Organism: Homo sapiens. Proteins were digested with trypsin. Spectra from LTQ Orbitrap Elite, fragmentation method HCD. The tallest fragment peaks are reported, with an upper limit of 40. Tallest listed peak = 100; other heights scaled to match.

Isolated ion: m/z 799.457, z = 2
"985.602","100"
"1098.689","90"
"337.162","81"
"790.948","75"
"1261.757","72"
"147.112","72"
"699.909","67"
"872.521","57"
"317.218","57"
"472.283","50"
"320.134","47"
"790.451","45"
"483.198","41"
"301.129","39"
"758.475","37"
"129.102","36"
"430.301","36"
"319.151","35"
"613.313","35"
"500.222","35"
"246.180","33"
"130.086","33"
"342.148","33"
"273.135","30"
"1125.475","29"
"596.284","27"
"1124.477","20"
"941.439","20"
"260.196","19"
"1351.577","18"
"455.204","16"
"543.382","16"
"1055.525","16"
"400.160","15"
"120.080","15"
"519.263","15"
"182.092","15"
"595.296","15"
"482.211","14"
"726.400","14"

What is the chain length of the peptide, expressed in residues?
Peptide length = 15 residues.

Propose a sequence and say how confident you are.
QAHYILNGGTLLGLK, 0.99

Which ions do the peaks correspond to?
* 985.602 = y(10)
* 1098.689 = y(11)
* 337.162 = b(3)
* 790.948 = precursor-NH3(2+)
* 1261.757 = y(12)
* 147.112 = y(1)
* 699.909 = y(13)(2+)
* 872.521 = y(9)
* 317.218 = y(3)
* 320.134 = b(3)-NH3
* 790.451 = precursor-H2O(2+)
* 483.198 = b(4)-NH3
* 301.129 = internal HY
* 758.475 = y(8)
* 129.102 = y(1)-H2O
* 430.301 = y(4)
* 319.151 = b(3)-H2O
* 613.313 = b(5)
* 500.222 = b(4)
* 130.086 = y(1)-NH3
* 273.135 = internal HY-CO
* 596.284 = b(5)-NH3
* 260.196 = y(2)
* 543.382 = y(5)
* 1055.525 = b(10)
* 519.263 = b(10)-H2O(2+)
* 182.092 = b(2)-H2O
* 595.296 = b(5)-H2O
* 482.211 = b(4)-H2O
* 726.400 = b(6)